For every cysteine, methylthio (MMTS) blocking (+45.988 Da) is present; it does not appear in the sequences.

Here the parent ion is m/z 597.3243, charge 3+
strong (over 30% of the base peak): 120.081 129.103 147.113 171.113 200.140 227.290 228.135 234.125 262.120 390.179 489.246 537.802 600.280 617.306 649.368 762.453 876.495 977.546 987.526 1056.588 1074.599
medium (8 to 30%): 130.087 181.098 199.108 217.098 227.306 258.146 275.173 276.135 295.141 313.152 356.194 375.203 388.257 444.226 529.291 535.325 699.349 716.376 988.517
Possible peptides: {"NFQVAGVPTNINFLQK": "99%"}
PTMs: none
Formula: C82H128N22O23
Calculated monoisotopic mass: 1788.9523 Da
Cleavages seen: 13 of 15
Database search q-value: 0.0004
Precursor neutral mass: 1788.951 Da
Identified fragments:
147.113  y1
275.173  y2
388.257  y3
535.325  y4
649.368  y5
762.453  y6
876.495  y7
977.546  y8
1074.599  y9
537.802  y9(2+)
262.120  b2
390.179  b3
489.246  b4
617.306  b6
716.376  b7
129.103  y1-H2O
130.087  y1-NH3
258.146  y2-NH3
1056.588  y9-H2O
529.291  y9-NH3(2+)
600.280  b6-NH3
699.349  b7-NH3
234.125  a2
171.113  internal-VA
181.098  internal-PT-H2O
199.108  internal-PT
200.140  internal-QV-CO
228.135  internal-QV
276.135  internal-FQ
295.141  internal-PTN-H2O
313.152  internal-PTN
356.194  internal-QVAG
375.203  internal-FQV
120.081  immonium F

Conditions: The sample was obtained from Arabidopsis thaliana. Enzyme: trypsin. Fragmentation: HCD; instrument: Orbitrap Exploris 480.